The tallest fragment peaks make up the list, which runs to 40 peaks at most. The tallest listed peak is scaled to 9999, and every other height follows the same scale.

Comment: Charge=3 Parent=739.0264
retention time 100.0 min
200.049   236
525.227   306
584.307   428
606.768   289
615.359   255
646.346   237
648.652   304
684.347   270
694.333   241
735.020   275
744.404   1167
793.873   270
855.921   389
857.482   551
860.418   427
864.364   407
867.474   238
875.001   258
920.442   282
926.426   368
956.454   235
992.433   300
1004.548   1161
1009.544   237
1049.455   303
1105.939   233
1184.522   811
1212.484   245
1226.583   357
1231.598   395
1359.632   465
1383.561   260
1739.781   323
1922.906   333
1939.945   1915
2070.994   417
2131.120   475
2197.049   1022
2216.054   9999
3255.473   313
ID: FETEKNNGAGYFLEHLAFK (confidence 90%)
Modified residues: none | Share of listed intensity explained: 13% | Bonds covered: 5 of 18 | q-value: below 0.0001
Peak assignments: 744.404 is y6, 1004.548 is y8, 857.482 is y7, 584.307 is y9^2, 615.359 is y5

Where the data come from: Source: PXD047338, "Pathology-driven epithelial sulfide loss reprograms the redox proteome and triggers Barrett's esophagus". Sample origin: Homo sapiens. The study examines protein persulfidation and total proteome changes in esophageal epithelium across healthy squamous, reflux-exposed (GERD) and metaplastic (Barrett's esophagus) tissue from patients. Experimental models altering hydrogen sulfide levels are also used. Experimental condition: material: esophageal biopsy. The peptides come from proteins digested with trypsin. Mass spectrometer: timsTOF Pro 2.